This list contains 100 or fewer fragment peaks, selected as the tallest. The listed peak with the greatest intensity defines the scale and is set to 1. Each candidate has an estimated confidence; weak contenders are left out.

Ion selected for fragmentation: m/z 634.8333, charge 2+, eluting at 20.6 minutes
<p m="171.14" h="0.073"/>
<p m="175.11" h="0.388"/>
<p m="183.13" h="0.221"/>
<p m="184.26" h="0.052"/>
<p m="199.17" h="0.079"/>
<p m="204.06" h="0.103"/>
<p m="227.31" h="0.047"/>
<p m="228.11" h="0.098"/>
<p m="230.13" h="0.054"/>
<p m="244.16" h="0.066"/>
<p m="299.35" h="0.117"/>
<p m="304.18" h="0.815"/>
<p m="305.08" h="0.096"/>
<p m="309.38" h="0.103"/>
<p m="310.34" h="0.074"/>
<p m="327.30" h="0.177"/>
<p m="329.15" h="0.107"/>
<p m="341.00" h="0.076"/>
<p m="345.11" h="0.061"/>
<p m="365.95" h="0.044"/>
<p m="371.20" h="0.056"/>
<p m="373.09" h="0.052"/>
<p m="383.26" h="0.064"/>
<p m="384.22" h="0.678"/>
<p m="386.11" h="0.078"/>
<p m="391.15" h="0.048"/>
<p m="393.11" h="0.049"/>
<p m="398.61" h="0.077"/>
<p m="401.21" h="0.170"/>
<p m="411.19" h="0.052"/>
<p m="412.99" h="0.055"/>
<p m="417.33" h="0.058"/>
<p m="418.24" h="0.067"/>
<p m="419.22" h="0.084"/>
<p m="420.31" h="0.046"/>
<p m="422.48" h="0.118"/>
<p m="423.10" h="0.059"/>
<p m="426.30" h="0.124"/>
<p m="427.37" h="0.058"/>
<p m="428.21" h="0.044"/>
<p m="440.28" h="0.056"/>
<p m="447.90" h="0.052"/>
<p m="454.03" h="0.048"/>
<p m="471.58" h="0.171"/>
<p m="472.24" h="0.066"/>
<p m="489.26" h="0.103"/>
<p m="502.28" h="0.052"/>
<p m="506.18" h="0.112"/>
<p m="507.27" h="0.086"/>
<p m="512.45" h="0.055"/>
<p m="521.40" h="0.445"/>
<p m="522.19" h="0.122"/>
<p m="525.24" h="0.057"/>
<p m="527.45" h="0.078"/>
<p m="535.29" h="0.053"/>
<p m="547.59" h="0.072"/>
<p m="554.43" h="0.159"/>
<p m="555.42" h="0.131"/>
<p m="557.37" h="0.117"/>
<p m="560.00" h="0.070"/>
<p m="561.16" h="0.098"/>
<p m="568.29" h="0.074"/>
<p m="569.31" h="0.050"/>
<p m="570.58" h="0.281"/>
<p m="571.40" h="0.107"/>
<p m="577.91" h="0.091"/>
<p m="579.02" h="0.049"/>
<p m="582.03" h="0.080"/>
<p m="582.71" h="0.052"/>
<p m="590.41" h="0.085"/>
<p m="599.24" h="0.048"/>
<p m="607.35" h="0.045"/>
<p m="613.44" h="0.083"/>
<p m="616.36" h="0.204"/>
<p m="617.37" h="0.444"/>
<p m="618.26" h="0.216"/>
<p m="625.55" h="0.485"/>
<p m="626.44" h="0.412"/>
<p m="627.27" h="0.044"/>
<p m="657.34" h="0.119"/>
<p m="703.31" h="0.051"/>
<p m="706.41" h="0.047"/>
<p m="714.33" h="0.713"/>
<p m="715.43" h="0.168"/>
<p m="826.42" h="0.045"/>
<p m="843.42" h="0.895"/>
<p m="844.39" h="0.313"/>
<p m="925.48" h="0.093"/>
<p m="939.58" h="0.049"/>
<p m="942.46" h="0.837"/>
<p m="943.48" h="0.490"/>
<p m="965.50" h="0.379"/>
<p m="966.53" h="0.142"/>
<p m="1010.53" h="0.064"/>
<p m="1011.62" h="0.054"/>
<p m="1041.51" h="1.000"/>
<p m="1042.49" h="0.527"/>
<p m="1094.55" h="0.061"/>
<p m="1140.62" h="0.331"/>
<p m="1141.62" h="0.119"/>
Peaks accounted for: 175.11 y1; 304.18 y2; 419.22 y3; 657.34 y5; 329.15 y5++; 714.33 y6; 843.42 y7; 422.48 y7++; 942.46 y8; 1041.51 y9; 521.40 y9++; 1140.62 y10; 228.11 b2; 327.30 b3; 426.30 b4; 555.42 b5; 965.50 b9; 1094.55 b10; 401.21 y3-H2O; 502.28 y4-H2O; 826.42 y7-NH3; 925.48 y8-NH3; 309.38 b3-H2O; 299.35 a3; 625.55 precursor-H2O++; 715.43 y6 iso1; 844.39 y7 iso1; 943.48 y8 iso1; 966.53 b9 iso1; 1042.49 y9 iso1; 1141.62 y10 iso1
First choice: KVVVEGHTDER, 99%
Chemical formula: C53H89N17O19
Calculated monoisotopic mass: 1267.6521 Da
Error: -0.0 ppm
Backbone bonds with an ion: 9 of 10
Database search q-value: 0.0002
Measured neutral mass: 1267.652 Da
Order not fixed by the main ion series: H7-T8

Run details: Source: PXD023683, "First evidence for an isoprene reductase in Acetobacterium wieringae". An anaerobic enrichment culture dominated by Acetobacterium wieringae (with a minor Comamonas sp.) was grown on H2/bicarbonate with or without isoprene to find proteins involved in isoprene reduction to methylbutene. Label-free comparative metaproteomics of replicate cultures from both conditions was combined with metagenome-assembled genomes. Sample details: organism: enrichment culture (Acetobacterium wieringae and Comamonas sp.); material: cells; medium: H2/bicarbonate minimal medium; treatment: no isoprene; time: 10 days. The proteins underwent trypsin digestion. Which instrument and fragmentation? Orbitrap Fusion Lumos and HCD. The fragment scans are low resolution (about ±0.5 m/z).